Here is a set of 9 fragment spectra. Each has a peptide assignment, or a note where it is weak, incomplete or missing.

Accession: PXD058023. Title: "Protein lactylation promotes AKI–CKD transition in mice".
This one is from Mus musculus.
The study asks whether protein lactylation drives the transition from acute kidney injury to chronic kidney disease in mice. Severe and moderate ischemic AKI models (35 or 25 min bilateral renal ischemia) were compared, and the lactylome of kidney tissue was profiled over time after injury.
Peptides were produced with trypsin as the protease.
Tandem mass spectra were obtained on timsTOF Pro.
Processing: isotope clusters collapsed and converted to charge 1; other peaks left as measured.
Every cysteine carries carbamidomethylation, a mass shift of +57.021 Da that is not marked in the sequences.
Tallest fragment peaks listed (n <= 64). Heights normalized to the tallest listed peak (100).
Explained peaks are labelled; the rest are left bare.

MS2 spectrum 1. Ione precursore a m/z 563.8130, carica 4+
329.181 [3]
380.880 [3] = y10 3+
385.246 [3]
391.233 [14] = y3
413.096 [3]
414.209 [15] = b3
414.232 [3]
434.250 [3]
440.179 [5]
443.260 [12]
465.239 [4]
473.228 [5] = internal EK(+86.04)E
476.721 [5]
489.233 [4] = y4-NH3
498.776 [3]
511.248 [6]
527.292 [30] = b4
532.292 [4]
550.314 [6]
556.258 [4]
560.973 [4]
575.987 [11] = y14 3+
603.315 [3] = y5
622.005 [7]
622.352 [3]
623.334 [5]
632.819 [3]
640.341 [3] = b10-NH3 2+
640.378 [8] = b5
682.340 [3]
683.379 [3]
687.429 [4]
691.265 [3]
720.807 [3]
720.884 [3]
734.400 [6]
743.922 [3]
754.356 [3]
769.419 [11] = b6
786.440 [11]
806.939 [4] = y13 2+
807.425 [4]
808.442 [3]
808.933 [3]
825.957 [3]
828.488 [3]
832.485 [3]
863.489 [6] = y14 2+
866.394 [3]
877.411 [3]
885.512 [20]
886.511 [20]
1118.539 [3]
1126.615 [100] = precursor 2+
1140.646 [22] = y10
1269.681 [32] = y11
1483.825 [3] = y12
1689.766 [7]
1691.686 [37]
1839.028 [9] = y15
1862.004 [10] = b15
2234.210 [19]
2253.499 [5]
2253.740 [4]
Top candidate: RQELLEK(+86.04)ESPKPKPDPFK (confidence 0.40)

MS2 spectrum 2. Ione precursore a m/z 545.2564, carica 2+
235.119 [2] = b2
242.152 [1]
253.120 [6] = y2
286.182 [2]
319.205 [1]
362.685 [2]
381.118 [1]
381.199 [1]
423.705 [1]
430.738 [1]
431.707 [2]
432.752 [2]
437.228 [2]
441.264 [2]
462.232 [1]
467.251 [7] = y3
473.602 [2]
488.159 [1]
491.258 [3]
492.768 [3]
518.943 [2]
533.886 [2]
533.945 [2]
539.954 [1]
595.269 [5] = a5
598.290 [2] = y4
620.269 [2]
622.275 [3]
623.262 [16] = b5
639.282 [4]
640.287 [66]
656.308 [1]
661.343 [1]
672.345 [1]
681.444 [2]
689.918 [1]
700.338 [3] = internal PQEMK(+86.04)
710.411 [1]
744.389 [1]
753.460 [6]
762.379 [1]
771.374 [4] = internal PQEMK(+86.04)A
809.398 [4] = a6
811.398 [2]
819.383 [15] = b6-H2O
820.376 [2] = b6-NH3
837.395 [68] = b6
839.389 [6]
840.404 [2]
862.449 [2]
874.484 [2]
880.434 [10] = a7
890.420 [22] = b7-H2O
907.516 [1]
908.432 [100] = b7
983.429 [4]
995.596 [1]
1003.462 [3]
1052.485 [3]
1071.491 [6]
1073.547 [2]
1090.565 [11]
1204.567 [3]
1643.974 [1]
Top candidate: HPQEMK(+86.04)AY (confidence 0.90)
Theoretical neutral mass: 1088.4961 Da
Cleavage: one end was not made by the enzyme

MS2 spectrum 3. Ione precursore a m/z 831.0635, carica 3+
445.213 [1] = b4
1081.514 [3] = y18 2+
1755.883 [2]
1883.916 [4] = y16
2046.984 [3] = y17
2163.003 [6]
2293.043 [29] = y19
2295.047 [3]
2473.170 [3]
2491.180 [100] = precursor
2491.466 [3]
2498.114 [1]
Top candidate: VVMDYENLEK(+86.04)ANHMEVLDAGK (confidence 0.30)

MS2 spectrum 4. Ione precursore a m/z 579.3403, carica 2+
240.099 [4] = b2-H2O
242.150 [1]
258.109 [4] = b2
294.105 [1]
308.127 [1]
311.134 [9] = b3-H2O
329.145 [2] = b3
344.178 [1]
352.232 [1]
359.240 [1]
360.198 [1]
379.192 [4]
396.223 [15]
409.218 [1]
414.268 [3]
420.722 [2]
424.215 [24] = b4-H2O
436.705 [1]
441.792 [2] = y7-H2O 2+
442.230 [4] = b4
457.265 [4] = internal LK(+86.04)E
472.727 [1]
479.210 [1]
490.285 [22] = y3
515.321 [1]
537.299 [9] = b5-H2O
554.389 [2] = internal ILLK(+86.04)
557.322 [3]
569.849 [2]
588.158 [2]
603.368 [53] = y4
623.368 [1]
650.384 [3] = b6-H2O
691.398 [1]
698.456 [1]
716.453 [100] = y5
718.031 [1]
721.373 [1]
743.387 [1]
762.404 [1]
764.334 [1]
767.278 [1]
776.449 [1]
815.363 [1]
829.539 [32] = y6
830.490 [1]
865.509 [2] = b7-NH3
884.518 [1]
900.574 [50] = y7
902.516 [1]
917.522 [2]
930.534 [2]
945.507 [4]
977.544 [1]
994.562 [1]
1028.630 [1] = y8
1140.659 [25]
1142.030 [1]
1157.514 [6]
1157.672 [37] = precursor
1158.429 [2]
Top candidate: EQAILLK(+86.04)EK (confidence 0.75); or EQAILLKEK(+86.04) (confidence 0.15)

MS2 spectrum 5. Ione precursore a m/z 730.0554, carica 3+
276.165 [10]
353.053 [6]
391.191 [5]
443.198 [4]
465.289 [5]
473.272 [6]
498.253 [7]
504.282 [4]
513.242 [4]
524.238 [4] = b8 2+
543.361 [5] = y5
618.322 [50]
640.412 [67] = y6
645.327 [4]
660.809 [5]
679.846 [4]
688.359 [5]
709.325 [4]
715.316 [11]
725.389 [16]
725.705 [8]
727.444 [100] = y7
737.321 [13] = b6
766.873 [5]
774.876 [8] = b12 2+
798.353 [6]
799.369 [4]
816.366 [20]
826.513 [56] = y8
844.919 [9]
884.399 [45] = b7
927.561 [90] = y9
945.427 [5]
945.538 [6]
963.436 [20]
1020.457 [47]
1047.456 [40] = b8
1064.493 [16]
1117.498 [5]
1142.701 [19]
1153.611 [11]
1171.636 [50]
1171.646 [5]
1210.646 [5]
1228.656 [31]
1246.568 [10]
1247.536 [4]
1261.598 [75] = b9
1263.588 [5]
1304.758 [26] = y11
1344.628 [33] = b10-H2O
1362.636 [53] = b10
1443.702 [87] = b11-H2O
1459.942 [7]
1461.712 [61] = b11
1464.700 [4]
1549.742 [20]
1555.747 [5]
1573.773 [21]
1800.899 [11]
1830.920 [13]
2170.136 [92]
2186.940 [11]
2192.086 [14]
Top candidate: HEMLPEFYK(+86.04)TVSPALIAR (confidence 0.40)

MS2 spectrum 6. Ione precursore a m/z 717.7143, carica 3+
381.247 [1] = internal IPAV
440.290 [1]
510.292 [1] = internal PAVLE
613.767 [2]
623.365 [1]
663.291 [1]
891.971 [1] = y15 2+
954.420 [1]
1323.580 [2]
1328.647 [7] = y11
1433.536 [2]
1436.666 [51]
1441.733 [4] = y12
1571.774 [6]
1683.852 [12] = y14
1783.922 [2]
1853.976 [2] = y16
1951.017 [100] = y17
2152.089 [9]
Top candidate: SIPAVLEIPSK(+86.04)EHPYDAAK (confidence 0.35)

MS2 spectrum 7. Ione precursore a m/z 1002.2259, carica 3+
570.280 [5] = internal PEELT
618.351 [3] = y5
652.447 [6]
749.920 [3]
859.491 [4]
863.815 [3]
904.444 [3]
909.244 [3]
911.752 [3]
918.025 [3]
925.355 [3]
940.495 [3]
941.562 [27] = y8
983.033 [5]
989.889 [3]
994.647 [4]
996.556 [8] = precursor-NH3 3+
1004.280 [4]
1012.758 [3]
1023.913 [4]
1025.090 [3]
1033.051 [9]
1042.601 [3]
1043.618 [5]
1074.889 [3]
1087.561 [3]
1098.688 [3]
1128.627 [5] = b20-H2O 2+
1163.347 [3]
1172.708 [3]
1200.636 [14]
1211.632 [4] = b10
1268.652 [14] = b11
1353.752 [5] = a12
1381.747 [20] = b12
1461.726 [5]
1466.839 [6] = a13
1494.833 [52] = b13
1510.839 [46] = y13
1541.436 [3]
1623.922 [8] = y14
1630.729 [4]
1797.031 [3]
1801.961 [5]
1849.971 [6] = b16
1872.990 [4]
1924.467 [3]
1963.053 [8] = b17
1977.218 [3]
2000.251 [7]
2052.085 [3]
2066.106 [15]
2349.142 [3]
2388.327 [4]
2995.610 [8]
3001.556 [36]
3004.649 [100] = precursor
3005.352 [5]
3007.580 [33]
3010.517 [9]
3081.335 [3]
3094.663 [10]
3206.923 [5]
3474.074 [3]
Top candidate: VLVAQHDAYK(+86.04)GLLPEELTPLILETQK (confidence 0.35)

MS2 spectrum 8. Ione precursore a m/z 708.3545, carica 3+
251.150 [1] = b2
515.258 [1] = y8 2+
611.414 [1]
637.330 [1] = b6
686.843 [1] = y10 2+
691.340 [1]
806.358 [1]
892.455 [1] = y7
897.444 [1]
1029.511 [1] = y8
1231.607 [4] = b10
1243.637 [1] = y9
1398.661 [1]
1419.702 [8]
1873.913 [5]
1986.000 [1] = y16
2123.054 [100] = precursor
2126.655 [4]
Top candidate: HLSDAINEK(+86.04)HFEQAIER (confidence 0.40)

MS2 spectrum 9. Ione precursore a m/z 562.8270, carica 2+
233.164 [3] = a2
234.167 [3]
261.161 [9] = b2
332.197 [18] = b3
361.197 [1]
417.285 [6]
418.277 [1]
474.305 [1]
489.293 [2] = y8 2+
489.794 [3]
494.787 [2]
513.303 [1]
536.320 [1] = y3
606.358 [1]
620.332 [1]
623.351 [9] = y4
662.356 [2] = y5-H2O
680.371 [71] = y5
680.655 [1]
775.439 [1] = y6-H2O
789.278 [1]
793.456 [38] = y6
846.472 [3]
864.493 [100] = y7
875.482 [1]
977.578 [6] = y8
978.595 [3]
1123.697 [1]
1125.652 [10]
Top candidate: FLALGSK(+86.04)FR (confidence 0.90)
Theoretical neutral mass: 1123.6390 Da